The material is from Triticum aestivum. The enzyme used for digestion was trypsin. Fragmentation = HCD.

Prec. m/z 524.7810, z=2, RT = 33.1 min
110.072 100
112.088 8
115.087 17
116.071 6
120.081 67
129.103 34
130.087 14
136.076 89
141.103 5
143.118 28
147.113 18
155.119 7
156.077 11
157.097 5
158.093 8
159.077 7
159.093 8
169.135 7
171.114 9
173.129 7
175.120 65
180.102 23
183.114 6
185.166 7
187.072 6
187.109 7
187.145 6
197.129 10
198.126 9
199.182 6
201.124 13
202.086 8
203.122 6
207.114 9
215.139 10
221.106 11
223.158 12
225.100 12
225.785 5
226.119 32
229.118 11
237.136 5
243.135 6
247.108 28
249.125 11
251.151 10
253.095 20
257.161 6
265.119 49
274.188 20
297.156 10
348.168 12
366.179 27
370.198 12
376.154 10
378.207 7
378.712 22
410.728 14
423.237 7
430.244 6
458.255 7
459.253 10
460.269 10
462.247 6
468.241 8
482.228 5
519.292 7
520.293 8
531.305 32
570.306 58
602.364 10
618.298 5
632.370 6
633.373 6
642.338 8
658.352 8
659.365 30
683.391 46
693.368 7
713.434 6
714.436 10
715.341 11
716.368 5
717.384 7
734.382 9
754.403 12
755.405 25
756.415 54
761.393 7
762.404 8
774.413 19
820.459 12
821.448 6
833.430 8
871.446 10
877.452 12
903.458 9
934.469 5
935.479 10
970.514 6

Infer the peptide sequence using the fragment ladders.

From precursor m/z 524.7810 and charge 2+, the neutral mass comes to 1047.547 Da.

y series, reading in from the C-terminus, initial value water plus a proton (19.018):
y1 175.120: +156.102 = R
y3 423.237: +248.117 = possibly F + T
y4 570.306: +147.069 = F
y5 683.391: +113.085 = L/I
y7 935.479: +252.088 = possibly D + H
The whole peptide (MH+) lies 113.08 above the last y ion, matching L/I

b ions in order from the N-terminus, measured from a proton (1.007):
b2 229.118: +228.111 = possibly D + L/I, or E + V, or M + P
b3 366.179: +137.061 = H

Given the precursor mass, the b ion at 229.118 and the y ion at 935.479 break bonds that are 115.04 apart: D

Partial sequence: LDHLF{248.117}R. Each L may be isoleucine.

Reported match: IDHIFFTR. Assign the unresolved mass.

248.117 Da is FT, whose residues add up to 248.116.
Whole peptide: calculated 1047.550 Da, measured 1047.547.

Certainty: firm
Annotation: y1 175.120 | y3 423.237 | y4 570.306 | y5 683.391 | y6 2+ 410.728 | y7 935.479 | y7 2+ 468.241 | b2 229.118 | b3 366.179 | y1-NH3 158.093 | b3-H2O 348.168 | a2 201.124 | imm. H 110.072 | imm. R-NH3 112.088 | imm. F 120.081